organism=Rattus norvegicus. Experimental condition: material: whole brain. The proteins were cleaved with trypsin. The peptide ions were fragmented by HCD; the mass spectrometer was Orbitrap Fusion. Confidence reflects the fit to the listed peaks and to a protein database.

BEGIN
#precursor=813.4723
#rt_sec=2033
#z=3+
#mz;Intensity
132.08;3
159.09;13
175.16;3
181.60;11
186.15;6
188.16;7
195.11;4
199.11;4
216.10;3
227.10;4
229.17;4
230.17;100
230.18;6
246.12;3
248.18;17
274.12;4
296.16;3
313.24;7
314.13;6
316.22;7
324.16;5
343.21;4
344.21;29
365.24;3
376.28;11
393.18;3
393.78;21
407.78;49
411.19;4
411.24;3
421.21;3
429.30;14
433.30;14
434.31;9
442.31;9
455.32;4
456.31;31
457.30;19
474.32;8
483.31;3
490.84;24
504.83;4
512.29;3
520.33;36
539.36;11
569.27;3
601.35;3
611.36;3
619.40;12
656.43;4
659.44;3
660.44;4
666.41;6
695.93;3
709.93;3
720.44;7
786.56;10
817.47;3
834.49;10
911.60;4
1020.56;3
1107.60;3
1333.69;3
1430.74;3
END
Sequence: (tmt)-NLK(tmt)PPPPESWNTVSGK(tmt)
Match confidence: firm, 99%
Modifications: a TMT 6/10/11-plex tag on the N-terminus, a TMT 6/10/11-plex tag on K3 and a TMT 6/10/11-plex tag on K16
Elemental formula: C103[13C]12H183N24[15N]3O30
Monoisotopic mass: 2437.3938 Da
Matched intensity: 70%
Fragment annotation:
159.09 → W immonium
195.11 → PP internal
199.11 → PE-CO internal
216.10 → NT internal
227.10 → PE internal
230.17 → intact tag
246.12 → SW-CO internal
274.12 → SW internal
314.13 → PES internal
316.22 → a1+
324.16 → PPE internal
344.21 → b1+
376.28 → y1+
407.78 → b3++
411.19 → PPES internal
421.21 → PPPE internal
429.30 → a2+
433.30 → y2+
455.32 → K(tmt)P internal
456.31 → b4++
457.30 → b2+
504.83 → b5++
520.33 → y3+
619.40 → y4+
666.41 → b8++
709.93 → b9++
720.44 → y5+
786.56 → a3+
817.47 → y6-NH3+
834.49 → y6+
911.60 → b4+
1020.56 → y7+
1107.60 → y8+
1333.69 → y10+
1430.74 → y11+